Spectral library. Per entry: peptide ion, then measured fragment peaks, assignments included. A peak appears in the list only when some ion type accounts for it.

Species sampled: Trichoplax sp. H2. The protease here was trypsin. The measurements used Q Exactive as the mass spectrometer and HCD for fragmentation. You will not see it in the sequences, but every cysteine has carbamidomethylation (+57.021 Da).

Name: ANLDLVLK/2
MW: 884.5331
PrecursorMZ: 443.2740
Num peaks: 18
72.081 45 Imm-V
84.081 18 Imm-K-NH3
86.097 100 Imm-L/I
88.040 8 Imm-D
129.102 41 y1-H2O
130.086 7 y1-NH3
147.113 31 y1
158.092 4 a2
169.061 23 b2-NH3
185.165 6 LV-CO internal
186.087 31 b2
213.159 4 LV internal
229.117 4 LD internal
260.196 27 y2
441.271 5 LDLV internal
472.348 8 y4
587.372 8 y5
700.452 5 y6
Probability: 0.99